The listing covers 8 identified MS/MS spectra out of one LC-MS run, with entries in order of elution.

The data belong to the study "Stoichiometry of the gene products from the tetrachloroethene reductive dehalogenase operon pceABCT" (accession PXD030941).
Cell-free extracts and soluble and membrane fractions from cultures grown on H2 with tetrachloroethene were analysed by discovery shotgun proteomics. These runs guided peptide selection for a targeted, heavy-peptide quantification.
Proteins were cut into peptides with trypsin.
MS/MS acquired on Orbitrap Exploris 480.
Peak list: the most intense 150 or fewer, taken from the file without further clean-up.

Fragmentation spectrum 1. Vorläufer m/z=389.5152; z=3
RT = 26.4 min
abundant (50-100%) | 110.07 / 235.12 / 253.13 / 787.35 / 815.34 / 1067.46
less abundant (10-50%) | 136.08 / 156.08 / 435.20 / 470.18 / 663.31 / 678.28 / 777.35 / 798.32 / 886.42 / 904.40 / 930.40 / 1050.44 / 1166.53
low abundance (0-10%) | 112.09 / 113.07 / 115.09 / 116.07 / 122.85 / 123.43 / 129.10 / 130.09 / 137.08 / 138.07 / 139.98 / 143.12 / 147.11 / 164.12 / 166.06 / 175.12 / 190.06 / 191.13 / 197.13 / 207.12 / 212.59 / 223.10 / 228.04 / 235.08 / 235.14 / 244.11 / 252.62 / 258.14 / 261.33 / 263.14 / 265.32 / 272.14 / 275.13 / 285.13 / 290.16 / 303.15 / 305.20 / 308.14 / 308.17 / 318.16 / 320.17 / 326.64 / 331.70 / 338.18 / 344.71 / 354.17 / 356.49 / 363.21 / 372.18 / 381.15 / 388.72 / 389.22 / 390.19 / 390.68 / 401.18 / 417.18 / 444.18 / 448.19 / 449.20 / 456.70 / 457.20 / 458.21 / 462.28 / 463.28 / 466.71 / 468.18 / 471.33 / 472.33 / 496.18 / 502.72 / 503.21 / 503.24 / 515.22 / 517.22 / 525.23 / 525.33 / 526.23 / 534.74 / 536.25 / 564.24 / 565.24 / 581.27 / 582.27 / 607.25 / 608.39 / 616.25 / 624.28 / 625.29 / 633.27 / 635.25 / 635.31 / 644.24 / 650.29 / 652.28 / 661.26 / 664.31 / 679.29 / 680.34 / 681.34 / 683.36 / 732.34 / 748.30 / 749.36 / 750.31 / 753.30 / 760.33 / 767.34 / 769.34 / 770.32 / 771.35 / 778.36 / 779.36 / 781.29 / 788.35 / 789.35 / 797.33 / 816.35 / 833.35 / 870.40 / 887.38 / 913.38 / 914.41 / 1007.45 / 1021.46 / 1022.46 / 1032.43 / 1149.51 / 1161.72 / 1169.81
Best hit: VYRDENHPH - 0.99
PTMs: none | Precursor error: -2.3 ppm | Explained intensity: 49% | Neutral mass: 1165.524 Da
Matched peaks:
mz,ion
156.08,y1
253.13,y2
252.62,y4(2+)
633.27,y5
748.30,y6
904.40,y7
1067.46,y8
356.49,y8(3+)
263.14,b2
663.31,b5
777.35,b6
914.41,b7
138.07,y1-H2O
235.12,y2-H2O
372.18,y3-H2O
244.11,y4-NH3(2+)
308.14,y5-H2O(2+)
887.38,y7-NH3
1050.44,y8-NH3
525.23,y8-H2O(2+)
760.33,b6-NH3
449.20,b7-NH3(2+)
235.14,a2
635.31,a5
886.42,a7
1166.53,prec
381.15,int. ENH
401.18,int. RDE
435.20,int. YRD
496.18,int. DENH
515.22,int. RDEN
564.24,int. YRDE
110.07,immonium H
112.09,immonium R-NH3
136.08,immonium Y
137.08,immonium Y isotope
565.24,int. YRDE isotope
664.31,b5 isotope
778.36,b6 isotope

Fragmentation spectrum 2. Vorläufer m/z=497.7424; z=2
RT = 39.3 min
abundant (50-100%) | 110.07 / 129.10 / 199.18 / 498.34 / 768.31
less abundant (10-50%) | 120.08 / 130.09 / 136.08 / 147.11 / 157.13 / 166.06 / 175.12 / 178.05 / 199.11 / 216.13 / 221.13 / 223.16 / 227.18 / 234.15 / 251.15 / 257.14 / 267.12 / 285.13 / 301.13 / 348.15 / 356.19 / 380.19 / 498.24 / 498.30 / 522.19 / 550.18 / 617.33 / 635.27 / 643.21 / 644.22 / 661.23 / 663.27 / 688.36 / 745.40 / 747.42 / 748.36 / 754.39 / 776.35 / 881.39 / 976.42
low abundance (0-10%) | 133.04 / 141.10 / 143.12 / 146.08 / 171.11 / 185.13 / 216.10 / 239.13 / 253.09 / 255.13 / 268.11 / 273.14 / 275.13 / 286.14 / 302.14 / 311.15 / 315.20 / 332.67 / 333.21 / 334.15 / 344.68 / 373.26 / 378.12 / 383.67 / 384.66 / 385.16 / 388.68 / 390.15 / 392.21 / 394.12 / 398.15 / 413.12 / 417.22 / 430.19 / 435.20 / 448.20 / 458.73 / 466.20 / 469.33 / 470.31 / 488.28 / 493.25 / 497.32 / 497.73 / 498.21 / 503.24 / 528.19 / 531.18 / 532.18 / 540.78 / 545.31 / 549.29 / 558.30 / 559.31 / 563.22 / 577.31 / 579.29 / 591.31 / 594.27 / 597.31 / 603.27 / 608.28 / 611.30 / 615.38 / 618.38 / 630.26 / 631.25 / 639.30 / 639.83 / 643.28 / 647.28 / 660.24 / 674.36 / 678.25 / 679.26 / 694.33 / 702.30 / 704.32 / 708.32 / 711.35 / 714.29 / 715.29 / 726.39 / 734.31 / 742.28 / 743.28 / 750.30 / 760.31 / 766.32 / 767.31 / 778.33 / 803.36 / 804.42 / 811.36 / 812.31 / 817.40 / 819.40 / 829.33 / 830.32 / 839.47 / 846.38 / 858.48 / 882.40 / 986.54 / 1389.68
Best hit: LLC(cam)DHHIS - 0.99
PTMs: carbamidomethylation on C3 | Precursor error: +0.0 ppm | Explained intensity: 24% | Neutral mass: 993.470 Da
Matched peaks:
mz,ion
356.19,y3
493.25,y4
608.28,y5
768.31,y6
384.66,y6(2+)
881.39,y7
227.18,b2
639.30,b5
776.35,b6
388.68,b6(2+)
750.30,y6-H2O
311.15,b5-H2O(2+)
199.18,a2
611.30,a5
748.36,a6
390.15,int. DHH
413.12,int. C(cam)DH
550.18,int. C(cam)DHH
110.07,immonium H
133.04,immonium C(cam)
882.40,y7 isotope

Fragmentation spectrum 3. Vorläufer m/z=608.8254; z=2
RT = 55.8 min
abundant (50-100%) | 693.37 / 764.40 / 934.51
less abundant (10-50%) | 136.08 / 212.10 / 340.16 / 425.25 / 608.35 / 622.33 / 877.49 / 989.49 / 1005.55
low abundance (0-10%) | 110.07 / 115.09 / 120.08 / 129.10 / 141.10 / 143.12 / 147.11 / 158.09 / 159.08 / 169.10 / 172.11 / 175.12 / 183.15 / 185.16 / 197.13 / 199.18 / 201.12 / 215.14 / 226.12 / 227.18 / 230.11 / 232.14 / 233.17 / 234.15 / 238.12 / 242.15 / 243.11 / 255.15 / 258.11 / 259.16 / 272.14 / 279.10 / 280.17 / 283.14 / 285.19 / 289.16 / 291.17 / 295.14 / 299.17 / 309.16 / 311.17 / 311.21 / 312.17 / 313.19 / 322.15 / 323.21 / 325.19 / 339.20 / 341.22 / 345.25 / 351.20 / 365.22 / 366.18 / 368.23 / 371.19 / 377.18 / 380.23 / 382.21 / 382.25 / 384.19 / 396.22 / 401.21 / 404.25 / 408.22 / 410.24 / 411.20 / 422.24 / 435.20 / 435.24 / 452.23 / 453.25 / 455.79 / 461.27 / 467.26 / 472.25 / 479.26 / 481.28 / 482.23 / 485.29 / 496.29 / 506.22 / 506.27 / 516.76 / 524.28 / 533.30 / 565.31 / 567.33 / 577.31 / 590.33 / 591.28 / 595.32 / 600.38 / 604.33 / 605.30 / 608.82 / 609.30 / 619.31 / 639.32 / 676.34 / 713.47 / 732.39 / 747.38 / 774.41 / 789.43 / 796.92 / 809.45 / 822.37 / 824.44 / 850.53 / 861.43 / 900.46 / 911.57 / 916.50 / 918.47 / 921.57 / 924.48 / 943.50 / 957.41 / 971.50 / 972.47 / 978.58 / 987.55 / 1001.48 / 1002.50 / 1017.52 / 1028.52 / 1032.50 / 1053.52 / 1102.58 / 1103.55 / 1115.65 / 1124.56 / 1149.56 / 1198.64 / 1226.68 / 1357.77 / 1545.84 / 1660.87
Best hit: GGPAGLAAGIYGGR - 0.99
PTMs: none | Precursor error: +0.2 ppm | Explained intensity: 62% | Neutral mass: 1215.636 Da
Matched peaks:
mz,ion
175.12,y1
232.14,y2
289.16,y3
452.23,y4
565.31,y5
622.33,y6
693.37,y7
764.40,y8
877.49,y9
934.51,y10
1005.55,y11
212.10,b3
283.14,b4
340.16,b5
453.25,b6
524.28,b7
595.32,b8
158.09,y1-NH3
272.14,y3-NH3
435.20,y4-NH3
605.30,y6-NH3
676.34,y7-NH3
747.38,y8-NH3
322.15,b5-H2O
435.24,b6-H2O
506.27,b7-H2O
577.31,b8-H2O
255.15,a4
312.17,a5
425.25,a6
496.29,a7
567.33,a8
141.10,int. PA-CO
169.10,int. PA
226.12,int. GPA
242.15,int. AGL
313.19,int. AGLA
339.20,int. PAGL
410.24,int. PAGLA
481.28,int. PAGLAA
136.08,immonium Y

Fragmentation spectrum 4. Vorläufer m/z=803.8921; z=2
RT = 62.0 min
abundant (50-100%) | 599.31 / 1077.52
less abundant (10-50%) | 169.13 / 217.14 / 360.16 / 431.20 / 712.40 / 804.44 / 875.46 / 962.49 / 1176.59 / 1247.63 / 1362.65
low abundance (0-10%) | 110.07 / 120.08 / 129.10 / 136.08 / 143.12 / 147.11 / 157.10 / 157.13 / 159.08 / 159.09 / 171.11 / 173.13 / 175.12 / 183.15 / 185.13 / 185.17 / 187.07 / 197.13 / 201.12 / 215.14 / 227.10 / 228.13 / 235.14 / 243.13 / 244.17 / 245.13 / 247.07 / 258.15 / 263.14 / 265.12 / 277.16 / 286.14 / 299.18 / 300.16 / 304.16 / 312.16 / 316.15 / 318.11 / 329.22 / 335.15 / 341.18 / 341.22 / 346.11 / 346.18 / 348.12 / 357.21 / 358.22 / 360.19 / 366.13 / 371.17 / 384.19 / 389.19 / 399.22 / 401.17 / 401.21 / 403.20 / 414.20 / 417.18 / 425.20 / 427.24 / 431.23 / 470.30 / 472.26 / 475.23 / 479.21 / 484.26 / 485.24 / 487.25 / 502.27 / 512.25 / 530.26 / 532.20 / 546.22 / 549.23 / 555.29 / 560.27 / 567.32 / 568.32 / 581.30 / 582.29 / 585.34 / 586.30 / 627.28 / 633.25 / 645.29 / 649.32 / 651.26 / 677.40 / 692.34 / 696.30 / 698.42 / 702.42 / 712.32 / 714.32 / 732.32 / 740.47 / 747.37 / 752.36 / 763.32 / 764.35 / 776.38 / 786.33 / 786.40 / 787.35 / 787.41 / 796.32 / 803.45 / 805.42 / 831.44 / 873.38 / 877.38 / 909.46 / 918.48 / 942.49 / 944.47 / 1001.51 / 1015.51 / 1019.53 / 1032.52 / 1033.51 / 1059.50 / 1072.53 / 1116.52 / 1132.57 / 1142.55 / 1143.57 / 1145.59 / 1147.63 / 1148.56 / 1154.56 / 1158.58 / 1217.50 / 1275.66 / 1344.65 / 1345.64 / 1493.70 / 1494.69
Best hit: LMDAVDSYIPTPER - 0.99
PTMs: none | Precursor error: -0.8 ppm | Explained intensity: 75% | Neutral mass: 1605.770 Da
Matched peaks:
mz,ion
175.12,y1
304.16,y2
401.21,y3
599.31,y5
712.40,y6
875.46,y7
962.49,y8
1077.52,y9
1176.59,y10
1247.63,y11
1362.65,y12
1493.70,y13
245.13,b2
360.16,b3
431.20,b4
530.26,b5
645.29,b6
732.32,b7
384.19,y3-NH3
484.26,y4-H2O
485.24,y4-NH3
581.30,y5-H2O
582.29,y5-NH3
944.47,y8-H2O
1059.50,y9-H2O
1158.58,y10-H2O
1344.65,y12-H2O
512.25,b5-H2O
627.28,b6-H2O
714.32,b7-H2O
877.38,b8-H2O
217.14,a2
403.20,a4
502.27,a5
143.12,int. AV-CO
159.08,int. DA-CO
171.11,int. AV
187.07,int. DA
227.10,int. PE
247.07,int. MD
277.16,int. YI
286.14,int. DAV
318.11,int. MDA
348.12,int. DSY-H2O
366.13,int. DSY
401.17,int. DAVD
417.18,int. MDAV
425.20,int. PTPE
479.21,int. DSYI
136.08,immonium Y
1345.64,y12-H2O isotope

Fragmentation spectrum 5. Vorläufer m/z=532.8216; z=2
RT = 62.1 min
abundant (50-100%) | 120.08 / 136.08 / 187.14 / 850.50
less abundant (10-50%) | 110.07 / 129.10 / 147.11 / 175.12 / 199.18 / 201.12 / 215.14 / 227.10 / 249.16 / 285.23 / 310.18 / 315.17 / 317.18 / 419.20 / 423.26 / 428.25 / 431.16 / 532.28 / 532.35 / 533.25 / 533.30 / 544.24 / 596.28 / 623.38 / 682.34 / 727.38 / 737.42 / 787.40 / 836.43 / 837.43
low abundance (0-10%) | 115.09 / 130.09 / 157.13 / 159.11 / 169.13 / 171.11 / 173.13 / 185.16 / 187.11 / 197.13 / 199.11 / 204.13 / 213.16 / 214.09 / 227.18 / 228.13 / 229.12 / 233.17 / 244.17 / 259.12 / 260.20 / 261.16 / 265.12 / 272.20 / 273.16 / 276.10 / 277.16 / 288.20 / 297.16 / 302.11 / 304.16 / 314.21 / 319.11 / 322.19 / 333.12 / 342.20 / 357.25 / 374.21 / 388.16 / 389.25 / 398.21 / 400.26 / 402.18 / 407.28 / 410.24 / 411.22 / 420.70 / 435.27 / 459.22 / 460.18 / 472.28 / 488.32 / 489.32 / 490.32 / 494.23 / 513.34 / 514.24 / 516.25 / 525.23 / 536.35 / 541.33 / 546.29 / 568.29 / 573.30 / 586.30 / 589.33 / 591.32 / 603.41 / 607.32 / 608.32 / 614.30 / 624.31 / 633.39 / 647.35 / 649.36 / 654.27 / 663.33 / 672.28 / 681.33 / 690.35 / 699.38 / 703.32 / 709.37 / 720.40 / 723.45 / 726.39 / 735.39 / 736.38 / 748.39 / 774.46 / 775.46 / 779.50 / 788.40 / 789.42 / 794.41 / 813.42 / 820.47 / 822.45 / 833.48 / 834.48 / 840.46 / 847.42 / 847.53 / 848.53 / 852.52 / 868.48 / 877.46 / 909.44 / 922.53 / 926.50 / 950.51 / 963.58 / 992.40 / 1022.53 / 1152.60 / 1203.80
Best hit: TLINSILYK - 0.99
PTMs: none | Precursor error: +0.8 ppm | Explained intensity: 35% | Neutral mass: 1063.629 Da
Matched peaks:
mz,ion
147.11,y1
310.18,y2
423.26,y3
623.38,y5
737.42,y6
850.50,y7
963.58,y8
215.14,b2
129.10,y1-H2O
130.09,y1-NH3
720.40,y6-NH3
833.48,y7-NH3
197.13,b2-H2O
187.14,a2
297.16,int. INS-H2O
314.21,int. SIL
315.17,int. INS
428.25,int. LINS
136.08,immonium Y

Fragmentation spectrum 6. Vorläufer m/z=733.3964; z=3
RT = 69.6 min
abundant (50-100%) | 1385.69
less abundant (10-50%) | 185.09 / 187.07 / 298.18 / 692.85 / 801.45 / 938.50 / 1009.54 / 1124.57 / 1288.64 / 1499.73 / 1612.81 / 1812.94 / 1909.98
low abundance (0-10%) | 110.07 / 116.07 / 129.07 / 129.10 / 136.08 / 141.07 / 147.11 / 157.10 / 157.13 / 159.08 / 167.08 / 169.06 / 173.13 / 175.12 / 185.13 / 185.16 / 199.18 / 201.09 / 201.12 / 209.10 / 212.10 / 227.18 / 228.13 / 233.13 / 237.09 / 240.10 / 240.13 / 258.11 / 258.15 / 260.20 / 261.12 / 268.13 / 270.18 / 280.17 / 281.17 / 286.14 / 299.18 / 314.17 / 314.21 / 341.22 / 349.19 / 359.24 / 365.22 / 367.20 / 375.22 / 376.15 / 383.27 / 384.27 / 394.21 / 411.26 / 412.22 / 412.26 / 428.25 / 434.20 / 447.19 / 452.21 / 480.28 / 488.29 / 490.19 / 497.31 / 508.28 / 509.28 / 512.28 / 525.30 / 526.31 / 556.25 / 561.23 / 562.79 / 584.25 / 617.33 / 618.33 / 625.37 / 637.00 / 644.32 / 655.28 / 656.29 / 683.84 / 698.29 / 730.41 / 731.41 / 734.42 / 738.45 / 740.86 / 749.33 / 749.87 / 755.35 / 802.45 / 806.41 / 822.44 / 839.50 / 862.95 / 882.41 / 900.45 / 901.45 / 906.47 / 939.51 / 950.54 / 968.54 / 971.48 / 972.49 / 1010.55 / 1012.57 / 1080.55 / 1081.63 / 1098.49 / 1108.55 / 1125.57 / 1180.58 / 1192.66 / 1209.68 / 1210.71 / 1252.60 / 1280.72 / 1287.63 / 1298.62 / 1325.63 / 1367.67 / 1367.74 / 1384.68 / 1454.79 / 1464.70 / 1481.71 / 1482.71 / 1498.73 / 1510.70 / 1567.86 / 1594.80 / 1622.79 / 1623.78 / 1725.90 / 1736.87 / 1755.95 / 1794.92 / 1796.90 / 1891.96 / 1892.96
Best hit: LAEQSTLSSAQIETIIHDIK with an M+1 precursor - 0.90
PTMs: none | Explained intensity: 6% | Neutral mass: 2197.167 Da (M+1 peak)
Matched peaks:
mz,ion
147.11,y1
260.20,y2
375.22,y3
512.28,y4
625.37,y5
738.45,y6
839.50,y7
968.54,y8
1081.63,y9
1209.68,y10
1280.72,y11
1454.79,y13
1567.86,y14
1755.95,y16
185.13,b2
314.17,b3
129.10,y1-H2O
950.54,y8-H2O
1192.66,y10-NH3
157.13,a2
110.07,immonium H

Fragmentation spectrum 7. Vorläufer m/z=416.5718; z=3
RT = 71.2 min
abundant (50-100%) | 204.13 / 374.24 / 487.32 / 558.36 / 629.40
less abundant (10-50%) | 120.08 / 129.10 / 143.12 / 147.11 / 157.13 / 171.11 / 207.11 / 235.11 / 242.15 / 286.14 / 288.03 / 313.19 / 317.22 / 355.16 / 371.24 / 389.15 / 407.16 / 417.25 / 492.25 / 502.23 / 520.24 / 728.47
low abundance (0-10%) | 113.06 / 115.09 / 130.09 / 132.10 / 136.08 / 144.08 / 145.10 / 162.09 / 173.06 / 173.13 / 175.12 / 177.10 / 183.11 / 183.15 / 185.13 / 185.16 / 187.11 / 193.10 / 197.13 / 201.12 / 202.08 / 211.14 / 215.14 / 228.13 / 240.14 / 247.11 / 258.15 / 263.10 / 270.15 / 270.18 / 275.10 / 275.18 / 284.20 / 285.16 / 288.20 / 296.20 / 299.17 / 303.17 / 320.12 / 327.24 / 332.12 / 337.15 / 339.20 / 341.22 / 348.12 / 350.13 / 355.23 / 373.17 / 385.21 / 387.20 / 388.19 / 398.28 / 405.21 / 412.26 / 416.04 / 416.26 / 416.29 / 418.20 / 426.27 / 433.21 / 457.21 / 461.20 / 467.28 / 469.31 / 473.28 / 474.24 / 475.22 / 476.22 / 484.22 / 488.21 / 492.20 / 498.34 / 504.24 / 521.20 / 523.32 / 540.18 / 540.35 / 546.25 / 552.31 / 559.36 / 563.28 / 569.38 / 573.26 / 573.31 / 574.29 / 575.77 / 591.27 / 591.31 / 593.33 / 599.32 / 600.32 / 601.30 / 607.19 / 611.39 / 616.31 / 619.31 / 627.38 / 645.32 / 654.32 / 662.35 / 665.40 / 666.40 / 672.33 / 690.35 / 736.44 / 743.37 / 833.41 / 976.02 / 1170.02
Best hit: SFDGLVAAIGLGK - 0.99
PTMs: none | Precursor error: +1.1 ppm | Explained intensity: 71% | Neutral mass: 1246.694 Da
Matched peaks:
mz,ion
147.11,y1
204.13,y2
317.22,y3
374.24,y4
487.32,y5
558.36,y6
629.40,y7
728.47,y8
235.11,b2
350.13,b3
407.16,b4
520.24,b5
619.31,b6
690.35,b7
129.10,y1-H2O
130.09,y1-NH3
187.11,y2-NH3
332.12,b3-H2O
389.15,b4-H2O
502.23,b5-H2O
601.30,b6-H2O
672.33,b7-H2O
743.37,b8-H2O
207.11,a2
492.25,a5
591.31,a6
662.35,a7
143.12,int. GL-CO
157.13,int. AI-CO
171.11,int. GL
173.06,int. DG
185.13,int. AI
228.13,int. GLG
242.15,int. VAA
263.10,int. FD
270.18,int. GLV
284.20,int. LVA
286.14,int. DGL
313.19,int. AAIG
320.12,int. FDG
341.22,int. GLVA
355.23,int. LVAA
385.21,int. DGLV
433.21,int. FDGL
120.08,immonium F
559.36,y6 isotope

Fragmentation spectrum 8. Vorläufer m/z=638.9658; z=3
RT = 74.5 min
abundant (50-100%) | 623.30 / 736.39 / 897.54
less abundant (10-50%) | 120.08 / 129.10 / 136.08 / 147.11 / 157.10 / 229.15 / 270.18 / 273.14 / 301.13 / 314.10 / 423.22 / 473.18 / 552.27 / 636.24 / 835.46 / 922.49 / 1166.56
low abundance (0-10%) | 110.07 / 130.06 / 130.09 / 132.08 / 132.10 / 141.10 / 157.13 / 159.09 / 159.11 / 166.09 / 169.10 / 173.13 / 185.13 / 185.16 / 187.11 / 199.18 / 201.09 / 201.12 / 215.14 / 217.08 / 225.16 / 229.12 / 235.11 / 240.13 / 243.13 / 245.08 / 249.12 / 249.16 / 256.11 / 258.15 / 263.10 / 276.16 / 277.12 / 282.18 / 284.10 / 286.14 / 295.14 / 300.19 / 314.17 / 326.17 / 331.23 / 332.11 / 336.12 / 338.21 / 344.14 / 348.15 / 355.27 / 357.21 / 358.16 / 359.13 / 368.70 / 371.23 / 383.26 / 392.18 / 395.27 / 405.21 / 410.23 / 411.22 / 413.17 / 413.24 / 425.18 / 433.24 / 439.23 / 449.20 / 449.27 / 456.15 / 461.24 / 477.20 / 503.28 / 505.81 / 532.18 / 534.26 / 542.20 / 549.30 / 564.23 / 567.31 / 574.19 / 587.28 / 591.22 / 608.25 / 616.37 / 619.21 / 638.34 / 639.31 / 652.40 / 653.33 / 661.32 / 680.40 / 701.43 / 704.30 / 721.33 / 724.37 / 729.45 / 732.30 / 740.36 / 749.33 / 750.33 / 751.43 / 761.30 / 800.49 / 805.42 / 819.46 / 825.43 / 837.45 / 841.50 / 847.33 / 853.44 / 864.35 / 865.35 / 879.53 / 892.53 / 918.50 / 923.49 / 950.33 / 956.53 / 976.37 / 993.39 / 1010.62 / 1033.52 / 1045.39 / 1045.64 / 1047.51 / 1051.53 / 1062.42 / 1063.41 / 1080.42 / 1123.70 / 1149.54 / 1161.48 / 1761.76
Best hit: NWGDYIDESVLAEFEK - 0.99
PTMs: none | Precursor error: +3.8 ppm | Explained intensity: 61% | Neutral mass: 1913.876 Da
Matched peaks:
mz,ion
147.11,y1
276.16,y2
423.22,y3
552.27,y4
623.30,y5
736.39,y6
368.70,y6(2+)
835.46,y7
922.49,y8
1051.53,y9
1166.56,y10
301.13,b2
473.18,b4
636.24,b5
749.33,b6
864.35,b7
993.39,b8
1080.42,b9
129.10,y1-H2O
130.09,y1-NH3
258.15,y2-H2O
405.21,y3-H2O
534.26,y4-H2O
1033.52,y9-H2O
1149.54,y10-NH3
284.10,b2-NH3
456.15,b4-NH3
619.21,b5-NH3
732.30,b6-NH3
847.33,b7-NH3
976.37,b8-NH3
1062.42,b9-H2O
1161.48,b10-H2O
273.14,a2
608.25,a5
721.33,a6
157.13,int. LA-CO
159.11,int. SV-CO
169.10,int. SV-H2O
185.13,int. LA
187.11,int. SV
201.09,int. AE
201.12,int. ID-CO
217.08,int. ES
229.12,int. ID
245.08,int. DE
249.12,int. EF-CO
277.12,int. EF
282.18,int. SVL-H2O
300.19,int. SVL
314.10,int. DES-H2O
314.17,int. LAE
332.11,int. DES
336.12,int. GDY
348.15,int. AEF
359.13,int. WGD
371.23,int. SVLA
392.18,int. DYI
413.24,int. VLAE
449.20,int. GDYI
461.24,int. LAEF
120.08,immonium F
136.08,immonium Y
159.09,immonium W
750.33,b6 isotope
865.35,b7 isotope
923.49,y8 isotope